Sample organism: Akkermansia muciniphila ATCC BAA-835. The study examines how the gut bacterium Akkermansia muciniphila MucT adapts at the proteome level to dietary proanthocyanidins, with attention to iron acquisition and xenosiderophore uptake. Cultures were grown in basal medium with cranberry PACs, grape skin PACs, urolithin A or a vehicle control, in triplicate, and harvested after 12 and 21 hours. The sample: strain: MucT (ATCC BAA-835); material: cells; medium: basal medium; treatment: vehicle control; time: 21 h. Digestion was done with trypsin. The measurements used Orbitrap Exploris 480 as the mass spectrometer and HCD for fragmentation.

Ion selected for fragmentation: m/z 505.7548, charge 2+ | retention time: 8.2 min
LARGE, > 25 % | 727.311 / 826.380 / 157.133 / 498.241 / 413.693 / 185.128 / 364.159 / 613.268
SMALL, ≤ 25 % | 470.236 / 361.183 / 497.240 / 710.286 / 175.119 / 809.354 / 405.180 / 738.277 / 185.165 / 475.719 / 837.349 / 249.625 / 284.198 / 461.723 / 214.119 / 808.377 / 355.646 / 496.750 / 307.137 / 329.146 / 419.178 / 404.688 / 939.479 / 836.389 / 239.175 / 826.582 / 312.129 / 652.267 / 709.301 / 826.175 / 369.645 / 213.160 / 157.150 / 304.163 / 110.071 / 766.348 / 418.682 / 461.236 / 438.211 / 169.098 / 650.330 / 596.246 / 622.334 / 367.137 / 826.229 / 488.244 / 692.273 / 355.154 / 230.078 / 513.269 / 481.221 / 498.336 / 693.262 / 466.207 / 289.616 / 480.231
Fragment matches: 175.119 -> y1, 304.163 -> y2, 361.183 -> y3, 498.241 -> y4, 249.625 -> y4(2+), 613.268 -> y5, 307.137 -> y5(2+), 727.311 -> y6, 364.159 -> y6(2+), 826.380 -> y7, 413.693 -> y7(2+), 470.236 -> y8(2+), 185.128 -> b2, 284.198 -> b3, 513.269 -> b5, 650.330 -> b6, 836.389 -> b8, 480.231 -> y4-H2O, 596.246 -> y5-NH3, 709.301 -> y6-H2O, 710.286 -> y6-NH3, 355.154 -> y6-H2O(2+), 355.646 -> y6-NH3(2+), 809.354 -> y7-NH3, 404.688 -> y7-H2O(2+), 405.180 -> y7-NH3(2+), 461.723 -> y8-NH3(2+), 157.133 -> a2, 622.334 -> a6, 496.750 -> precursor-H2O(2+), 497.240 -> precursor-NH3(2+), 185.165 -> internal-LV-CO, 213.160 -> internal-LV, 214.119 -> internal-VN, 230.078 -> internal-ND, 329.146 -> internal-VND, 367.137 -> internal-NDH, 466.207 -> internal-VNDH, 110.071 -> immonium H
Top hit: ALVNDHGER
Certainty: 0.99
Modified residues: none; Error: +0.9 ppm; Intensity explained: 91%; Backbone bonds with an ion: 8 of 8; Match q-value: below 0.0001; Source protein: Translation initiation factor IF-2 (infB, B2UQQ3); Residues: 402-410; Protein's organism: Akkermansia muciniphila